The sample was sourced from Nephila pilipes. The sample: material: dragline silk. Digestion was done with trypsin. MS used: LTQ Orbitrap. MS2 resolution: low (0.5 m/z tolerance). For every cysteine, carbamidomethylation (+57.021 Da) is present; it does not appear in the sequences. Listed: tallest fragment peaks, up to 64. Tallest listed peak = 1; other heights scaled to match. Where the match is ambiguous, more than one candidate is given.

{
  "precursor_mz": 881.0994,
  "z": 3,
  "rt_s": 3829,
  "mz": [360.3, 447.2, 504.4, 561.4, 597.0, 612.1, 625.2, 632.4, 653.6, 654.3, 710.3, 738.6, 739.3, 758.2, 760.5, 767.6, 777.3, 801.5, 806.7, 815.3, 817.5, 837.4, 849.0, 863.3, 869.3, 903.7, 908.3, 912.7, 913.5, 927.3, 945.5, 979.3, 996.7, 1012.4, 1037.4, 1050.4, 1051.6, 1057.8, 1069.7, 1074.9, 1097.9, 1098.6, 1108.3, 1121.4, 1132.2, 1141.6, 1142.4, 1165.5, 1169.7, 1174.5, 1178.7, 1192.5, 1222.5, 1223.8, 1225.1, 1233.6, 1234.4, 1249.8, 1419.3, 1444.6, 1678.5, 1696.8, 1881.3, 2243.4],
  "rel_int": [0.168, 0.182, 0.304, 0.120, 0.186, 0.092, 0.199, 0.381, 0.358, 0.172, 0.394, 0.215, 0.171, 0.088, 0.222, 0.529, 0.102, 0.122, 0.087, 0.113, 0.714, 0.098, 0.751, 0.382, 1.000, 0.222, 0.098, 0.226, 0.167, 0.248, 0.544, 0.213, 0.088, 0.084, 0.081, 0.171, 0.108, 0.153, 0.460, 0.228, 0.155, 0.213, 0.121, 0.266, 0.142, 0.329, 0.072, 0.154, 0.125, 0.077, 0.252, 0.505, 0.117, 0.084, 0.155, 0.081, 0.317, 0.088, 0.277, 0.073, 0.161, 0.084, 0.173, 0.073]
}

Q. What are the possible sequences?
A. QGPGGLGGAAAAAAAAGGLGGYGAGQQGSGQR (99%)

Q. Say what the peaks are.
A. b22(2+) at 849.0; y8 at 817.5; y10 at 945.5; b21(2+) at 767.6; b16 at 1192.5; b27(2+) at 1069.7; b19(2+) at 710.3; y6 at 632.4; b18(2+) at 653.6; b29(2+) at 1141.6; b31(2+) at 1234.4; y5 at 504.4; y7 at 760.5; b13 at 979.3; b17(2+) at 625.2; b16(2+) at 597.0; y4 at 447.2; b14 at 1050.4; b20(2+) at 739.3; y3 at 360.3; b31-18(2+) at 1225.1; y12 at 1165.5; y26-18(2+) at 1057.8; b15(2+) at 561.4; y13 at 1222.5; b11 at 837.4; b12 at 908.3; y13(2+) at 612.1; b26-18(2+) at 996.7; b17 at 1249.8; b22 at 1696.8; b16-18 at 1174.5

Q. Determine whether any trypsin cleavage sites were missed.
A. None present.

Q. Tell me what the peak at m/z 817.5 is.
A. You are looking at y8 at m/z 817.5, which corresponds to the last 8 residues (GQQGSGQR), charge 1+.